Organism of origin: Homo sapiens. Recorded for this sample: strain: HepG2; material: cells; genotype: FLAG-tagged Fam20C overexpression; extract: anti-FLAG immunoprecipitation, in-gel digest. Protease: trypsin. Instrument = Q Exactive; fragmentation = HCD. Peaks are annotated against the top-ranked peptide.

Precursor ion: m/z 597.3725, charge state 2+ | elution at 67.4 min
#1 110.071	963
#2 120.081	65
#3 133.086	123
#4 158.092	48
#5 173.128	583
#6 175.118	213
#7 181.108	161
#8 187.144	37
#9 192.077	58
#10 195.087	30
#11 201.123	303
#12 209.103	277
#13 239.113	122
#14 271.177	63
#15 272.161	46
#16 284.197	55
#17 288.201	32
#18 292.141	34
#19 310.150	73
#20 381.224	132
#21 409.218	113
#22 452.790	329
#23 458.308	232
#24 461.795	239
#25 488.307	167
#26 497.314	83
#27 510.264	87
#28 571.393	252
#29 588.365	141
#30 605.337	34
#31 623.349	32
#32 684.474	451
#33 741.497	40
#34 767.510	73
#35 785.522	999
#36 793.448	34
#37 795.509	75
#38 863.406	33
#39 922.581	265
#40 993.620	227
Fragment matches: y1+ at 175.118, y2+ at 288.201, y4+ at 458.308, y5+ at 571.393, y6+ at 684.474, y7+ at 785.522, y8+ at 922.581, y8++ at 461.795, y9+ at 993.620, y9++ at 497.314, b2+ at 201.123, b3+ at 272.161, b4+ at 409.218, b5+ at 510.264, b6+ at 623.349, b8+ at 793.448, y1-NH3+ at 158.092, y2-NH3+ at 271.177, y7-H2O+ at 767.510, y8-H2O++ at 452.790, y9-H2O++ at 488.307, b6-H2O+ at 605.337, a2+ at 173.128, a4+ at 381.224, precursor-H2O++ at 588.365, internal-AH-CO at 181.108, internal-AH at 209.103, internal-HT at 239.113, internal-LLG at 284.197, internal-AHT-H2O at 292.141, internal-AHT at 310.150, H immonium at 110.071
Plausible peptides: {"SLAHTLLGLLR": 0.99}
Elemental formula: C54H96N16O14
Calculated mass: 1192.7292 Da
Explained intensity: 94%
Bond coverage: 9 of 10
Taxon: Homo sapiens